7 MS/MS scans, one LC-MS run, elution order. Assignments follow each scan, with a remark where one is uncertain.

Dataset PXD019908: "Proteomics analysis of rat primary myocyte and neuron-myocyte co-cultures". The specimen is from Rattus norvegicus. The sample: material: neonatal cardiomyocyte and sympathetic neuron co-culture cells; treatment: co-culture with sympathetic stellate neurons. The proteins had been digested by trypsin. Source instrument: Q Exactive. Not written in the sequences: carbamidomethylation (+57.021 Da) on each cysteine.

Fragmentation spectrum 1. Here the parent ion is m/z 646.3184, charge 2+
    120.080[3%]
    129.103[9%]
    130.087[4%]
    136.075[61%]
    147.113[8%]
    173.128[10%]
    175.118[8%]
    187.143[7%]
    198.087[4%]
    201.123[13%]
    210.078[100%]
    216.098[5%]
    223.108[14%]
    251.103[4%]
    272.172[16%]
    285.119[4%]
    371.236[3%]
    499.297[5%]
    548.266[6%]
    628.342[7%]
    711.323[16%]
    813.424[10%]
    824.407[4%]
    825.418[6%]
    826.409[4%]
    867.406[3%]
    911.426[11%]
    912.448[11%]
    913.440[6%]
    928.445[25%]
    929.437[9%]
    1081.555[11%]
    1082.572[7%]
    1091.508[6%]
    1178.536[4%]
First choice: LSYN[+0.9840]GQEQVPR
Certainty: 98%
Chemical formula: C55H86N16O20 | Measured neutral mass: 1290.622 Da
Peak annotations:
Imm-Y: 136.075
a2: 173.128
y1: 175.118
b2: 201.123
internal-SY-CO: 223.108
internal-SY: 251.103
y2: 272.172
y3: 371.236
y4: 499.297
y5: 628.342
y7: 813.424
y8-NH3: 911.426
y8: 928.445
y9: 1091.508
y10: 1178.536

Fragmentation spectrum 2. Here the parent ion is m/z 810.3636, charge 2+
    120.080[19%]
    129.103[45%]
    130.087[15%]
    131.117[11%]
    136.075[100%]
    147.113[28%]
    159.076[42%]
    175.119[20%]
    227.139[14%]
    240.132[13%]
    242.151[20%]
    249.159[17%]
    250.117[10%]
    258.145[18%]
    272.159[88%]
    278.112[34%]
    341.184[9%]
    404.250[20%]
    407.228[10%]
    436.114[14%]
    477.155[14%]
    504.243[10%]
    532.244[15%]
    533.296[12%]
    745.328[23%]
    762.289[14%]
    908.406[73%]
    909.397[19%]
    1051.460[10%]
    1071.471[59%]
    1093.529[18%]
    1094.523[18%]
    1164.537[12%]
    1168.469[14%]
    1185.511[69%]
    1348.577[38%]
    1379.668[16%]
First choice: TGLYNYYD[-18.0106]DEKEK
Certainty: 45%
Competing matches: TGLYNYYDD[-18.0106]EKEK (45%)
Positional isomers that this scan does not fully resolve.
Measured neutral mass: 1618.713 Da
Peak annotations, assuming the first:
y1-H2O: 129.103
y1-NH3: 130.087
Imm-Y: 136.075
y1: 147.113
b2: 159.076
y2-H2O: 258.145
b3: 272.159
internal-YN: 278.112
y3: 404.250
b5-NH3: 532.244
y4: 533.296
y6: 745.328
y7: 908.406
y8: 1071.471
y9-NH3: 1168.469
y9: 1185.511
y10: 1348.577

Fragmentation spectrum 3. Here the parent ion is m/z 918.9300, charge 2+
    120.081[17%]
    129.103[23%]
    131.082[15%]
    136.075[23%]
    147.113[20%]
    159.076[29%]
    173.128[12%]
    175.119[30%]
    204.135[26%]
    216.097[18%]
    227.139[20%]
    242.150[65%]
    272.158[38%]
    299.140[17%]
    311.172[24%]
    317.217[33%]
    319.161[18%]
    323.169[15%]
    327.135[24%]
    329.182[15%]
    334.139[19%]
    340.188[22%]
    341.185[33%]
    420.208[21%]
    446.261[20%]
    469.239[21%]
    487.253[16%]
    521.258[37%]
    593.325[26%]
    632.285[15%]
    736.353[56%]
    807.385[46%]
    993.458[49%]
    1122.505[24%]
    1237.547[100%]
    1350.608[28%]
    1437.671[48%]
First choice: SALQSIN[+0.9840]EWASQTTDGK
Certainty: 99%
Chemical formula: C77H121N21O31 | Measured neutral mass: 1835.845 Da
Peak annotations:
y1-H2O: 129.103
a2: 131.082
y1: 147.113
b2: 159.076
y2: 204.135
internal-QS: 216.097
internal-LQ: 242.150
b3: 272.158
internal-LQS-H2O: 311.172
y3: 319.161
internal-LQS: 329.182
y4: 420.208
b5-H2O: 469.239
b5: 487.253
y5: 521.258
y6-NH3: 632.285
y7: 736.353
y8: 807.385
y9: 993.458
y10: 1122.505
y11: 1237.547
y12: 1350.608
y13: 1437.671

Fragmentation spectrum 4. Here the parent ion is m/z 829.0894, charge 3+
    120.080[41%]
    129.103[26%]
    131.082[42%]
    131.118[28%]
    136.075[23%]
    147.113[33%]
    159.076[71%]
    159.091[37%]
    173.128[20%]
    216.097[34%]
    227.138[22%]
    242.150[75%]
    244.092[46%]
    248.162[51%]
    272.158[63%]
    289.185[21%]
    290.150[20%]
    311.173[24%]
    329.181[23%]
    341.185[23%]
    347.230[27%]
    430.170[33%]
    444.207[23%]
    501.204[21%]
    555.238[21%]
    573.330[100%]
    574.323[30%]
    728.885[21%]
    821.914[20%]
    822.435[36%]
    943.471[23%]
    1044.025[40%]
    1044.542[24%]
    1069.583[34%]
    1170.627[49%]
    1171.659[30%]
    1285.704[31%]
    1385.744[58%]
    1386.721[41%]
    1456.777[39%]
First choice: SALQSINEWASQTTD[-18.0106]GKLPEVTK
Certainty: 80%
Competing matches: SALQSINEWASQTT[-18.0106]DGKLPEVTK (5%)
Positional isomers that this scan does not fully resolve.
Measured neutral mass: 2484.246 Da
Peak annotations, assuming the first:
y1-H2O: 129.103
a2: 131.082
y1: 147.113
b2: 159.076
Imm-W: 159.091
internal-QS: 216.097
internal-LQ: 242.150
internal-NE: 244.092
y2: 248.162
b3: 272.158
internal-LQS-H2O: 311.173
internal-LQS: 329.181
y3: 347.230
internal-NEW: 430.170
internal-SINE: 444.207
y5: 573.330
y14^2+: 728.885
y15^2+: 821.914
y17^2+: 943.471
y10: 1069.583
y11: 1170.627
y13: 1385.744
y14: 1456.777

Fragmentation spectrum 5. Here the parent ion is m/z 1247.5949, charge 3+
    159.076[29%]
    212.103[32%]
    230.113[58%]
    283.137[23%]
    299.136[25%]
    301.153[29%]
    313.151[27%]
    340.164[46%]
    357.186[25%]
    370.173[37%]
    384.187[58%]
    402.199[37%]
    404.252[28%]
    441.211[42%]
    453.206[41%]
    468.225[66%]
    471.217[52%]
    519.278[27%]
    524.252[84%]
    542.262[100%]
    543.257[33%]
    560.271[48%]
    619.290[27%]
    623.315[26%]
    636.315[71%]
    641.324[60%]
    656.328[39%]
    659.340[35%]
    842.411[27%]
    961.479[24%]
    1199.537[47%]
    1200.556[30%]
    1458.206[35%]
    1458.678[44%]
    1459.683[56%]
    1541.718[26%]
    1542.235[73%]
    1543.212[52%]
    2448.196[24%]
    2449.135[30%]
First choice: SAAATSAVPAPNQQPEVFCNQIFINNEWHDAVSK
Certainty: 90%
Chemical formula: C164H246N46O53S | Measured neutral mass: 3739.763 Da
Peak annotations:
b2: 159.076
b3-H2O: 212.103
b3: 230.113
b4-H2O: 283.137
b4: 301.153
internal-PNQ: 340.164
b5-H2O: 384.187
b5: 402.199
y4: 404.252
b6-H2O: 471.217
y5: 519.278
b7-H2O: 542.262
y9^2+: 543.257
b7: 560.271
b8-H2O: 641.324
y6: 656.328
b8: 659.340
y7: 842.411
y10: 1199.537
y12: 1459.683
y26^2+: 1541.718

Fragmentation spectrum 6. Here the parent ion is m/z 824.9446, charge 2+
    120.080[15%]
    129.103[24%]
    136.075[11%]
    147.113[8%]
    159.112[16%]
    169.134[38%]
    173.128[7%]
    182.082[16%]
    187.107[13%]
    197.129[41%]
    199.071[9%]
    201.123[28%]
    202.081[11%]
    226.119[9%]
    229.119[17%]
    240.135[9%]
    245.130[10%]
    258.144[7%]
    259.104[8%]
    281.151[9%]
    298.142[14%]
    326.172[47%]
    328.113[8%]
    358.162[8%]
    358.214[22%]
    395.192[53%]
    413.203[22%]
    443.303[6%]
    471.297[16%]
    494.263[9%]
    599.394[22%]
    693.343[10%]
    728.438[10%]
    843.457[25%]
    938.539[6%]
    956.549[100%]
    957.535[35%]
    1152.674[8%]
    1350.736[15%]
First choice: DLEKPFLLPVESVY
Certainty: 99%
Chemical formula: C79H121N15O23 | Measured neutral mass: 1647.875 Da
Peak annotations:
Imm-F: 120.080
Imm-Y: 136.075
y1: 182.082
a2: 201.123
b2: 229.119
y2: 281.151
internal-PVE: 326.172
b3: 358.162
internal-PFL: 358.214
internal-PVES: 413.203
internal-PFLL: 471.297
y6: 693.343
b7: 843.457
b8-H2O: 938.539
b8: 956.549
b10: 1152.674
b12-H2O: 1350.736

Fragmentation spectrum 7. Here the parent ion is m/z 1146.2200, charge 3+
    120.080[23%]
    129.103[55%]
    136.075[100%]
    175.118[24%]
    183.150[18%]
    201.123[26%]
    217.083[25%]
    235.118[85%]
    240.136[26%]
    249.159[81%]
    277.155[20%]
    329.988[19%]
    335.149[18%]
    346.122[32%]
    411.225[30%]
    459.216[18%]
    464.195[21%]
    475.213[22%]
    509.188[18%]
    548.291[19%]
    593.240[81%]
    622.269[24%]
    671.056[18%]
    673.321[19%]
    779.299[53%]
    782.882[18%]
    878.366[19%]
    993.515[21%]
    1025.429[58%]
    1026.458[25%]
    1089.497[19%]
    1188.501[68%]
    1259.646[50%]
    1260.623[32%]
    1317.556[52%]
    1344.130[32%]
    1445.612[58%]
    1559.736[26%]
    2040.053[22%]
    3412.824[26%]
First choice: LYSEEKPLEAVPHLEAALQEYFVADEECR with an M+1 precursor
Certainty: 75%
Competing matches: LYSEEKPLEAVPHLEAALQ[+0.9840]EYFVADEECR (10%)
Deamidation and a 13C precursor both add about 1 Da.
Measured neutral mass: 3435.638 Da (M+1 peak)
Peak annotations, assuming the first:
Imm-F: 120.080
Imm-Y: 136.075
y1: 175.118
internal-SE: 217.083
internal-PH: 235.118
a2: 249.159
b2: 277.155
y2: 335.149
y5-NH3^2+: 346.122
internal-PLEA: 411.225
y3: 464.195
b4-H2O: 475.213
internal-YSEE: 509.188
y4: 593.240
b5: 622.269
y6: 779.299
y7: 878.366
y8: 1025.429
y9: 1188.501
b11: 1259.646
y10: 1317.556
y11: 1445.612